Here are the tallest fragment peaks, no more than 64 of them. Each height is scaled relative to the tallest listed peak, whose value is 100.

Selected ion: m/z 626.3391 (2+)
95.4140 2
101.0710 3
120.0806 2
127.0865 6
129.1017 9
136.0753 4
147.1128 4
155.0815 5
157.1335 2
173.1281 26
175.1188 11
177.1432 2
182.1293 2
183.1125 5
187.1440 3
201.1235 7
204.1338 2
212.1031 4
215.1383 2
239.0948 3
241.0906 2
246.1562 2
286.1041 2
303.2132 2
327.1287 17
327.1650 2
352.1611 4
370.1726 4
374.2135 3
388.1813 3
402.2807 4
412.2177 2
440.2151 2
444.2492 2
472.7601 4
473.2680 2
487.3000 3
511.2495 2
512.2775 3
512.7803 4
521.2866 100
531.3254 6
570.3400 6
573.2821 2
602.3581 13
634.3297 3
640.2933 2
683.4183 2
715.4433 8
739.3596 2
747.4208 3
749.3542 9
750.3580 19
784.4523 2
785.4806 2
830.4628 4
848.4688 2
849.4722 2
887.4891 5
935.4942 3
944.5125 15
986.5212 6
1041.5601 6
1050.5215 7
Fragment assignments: y1 +R at 175.1188 | y2 +K at 303.2132 | y3 +V at 402.2807 | y4 +E at 531.3254 | y5 +A at 602.3581 | y6 +L at 715.4433 | y7 +D at 830.4628 | y8 +G at 887.4891 | y8^2 at 444.2492 | y9 +G at 944.5125 | y9^2 at 472.7601 | y10 +P at 1041.5601 | y10^2 at 521.2866 | y10-18^2 at 512.2775 | a2 at 183.1125 | internal-PG-28 at 127.0865 | internal-PG at 155.0815 | internal-PGG at 212.1031 | internal-PGGD at 327.1287 | internal-PGGDL at 440.2151 | internal-PGGDLA at 511.2495 | imm Q at 101.0710
Best hit: (-17.03)-QVPGGDLAEVKR - near certain
Molecular formula: C54H90N16O18; Calculated mass: 1250.6619 Da; Error: +1.4 ppm; Backbone bonds with an ion: 10 of 11; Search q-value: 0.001; Order not shown by the fragments: Q1-V2

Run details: The biological source of the sample is Craspedostauros australis. Proteomic characterization of frustule associated components (FACs) from the fouling diatom Craspedostauros australis, to identify the polypeptide (caFAP1) that forms the cell wall coating. Anion-exchange purified FACs were analysed as gel bands, and the whole urea/DTT cell wall extract was analysed in gel pieces. Urea/DTT frustule extract or anion-exchange purified FACs run on 6% SDS-PAGE, bands or gel pieces excised, in-gel trypsin digest; nanoLC C18 (30 or 90 min gradient) on Q Exactive HF, DDA. The sample: material: frustule (cell wall) extract. Protease: trypsin. For these measurements the instrument was Q Exactive HF.